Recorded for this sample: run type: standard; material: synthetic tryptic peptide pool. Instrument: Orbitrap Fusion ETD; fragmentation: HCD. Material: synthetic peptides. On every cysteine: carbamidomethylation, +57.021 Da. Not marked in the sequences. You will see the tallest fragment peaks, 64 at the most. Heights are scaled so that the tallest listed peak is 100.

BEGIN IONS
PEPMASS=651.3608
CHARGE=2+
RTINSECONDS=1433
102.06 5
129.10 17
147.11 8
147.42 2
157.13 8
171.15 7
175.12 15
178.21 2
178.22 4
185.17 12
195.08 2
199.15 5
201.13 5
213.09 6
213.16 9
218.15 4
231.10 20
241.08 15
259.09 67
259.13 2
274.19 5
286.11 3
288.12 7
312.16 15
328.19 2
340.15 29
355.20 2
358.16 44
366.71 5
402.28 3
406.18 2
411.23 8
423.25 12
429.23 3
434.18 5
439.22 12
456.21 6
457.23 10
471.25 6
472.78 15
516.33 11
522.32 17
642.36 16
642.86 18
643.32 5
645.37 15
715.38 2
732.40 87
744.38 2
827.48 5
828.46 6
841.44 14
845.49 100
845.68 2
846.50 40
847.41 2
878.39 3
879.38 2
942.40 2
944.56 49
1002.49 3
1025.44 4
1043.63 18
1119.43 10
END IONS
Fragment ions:
175.12,y1+
274.19,y2+
402.28,y3+
516.33,y4+
645.37,y5+
732.40,y6+
366.71,y6++
845.49,y7+
423.25,y7++
944.56,y8+
472.78,y8++
1043.63,y9+
522.32,y9++
259.09,b2+
358.16,b3+
457.23,b4+
715.38,y6-NH3+
827.48,y7-H2O+
828.46,y7-NH3+
241.08,b2-H2O+
340.15,b3-H2O+
439.22,b4-H2O+
102.06,a1+
231.10,a2+
429.23,a4+
642.36,prec-H2O++
171.15,int(VV-CO)
185.17,int(VL-CO)
199.15,int(VV)
201.13,int(LS)
213.16,int(VL)
328.19,int(EVV)
642.86,prec-H2O++ isotope
846.50,y7+ isotope
Possible sequences:
  EEVVLSENKVR | 0.99
Modified residues: none | Chemical formula: C55H96N16O20 | Calculated mass: 1300.6987 Da | Share of listed intensity explained: 81% | Bonds covered: 9 of 10 | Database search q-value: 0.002 | Cleavage: one end was not made by the enzyme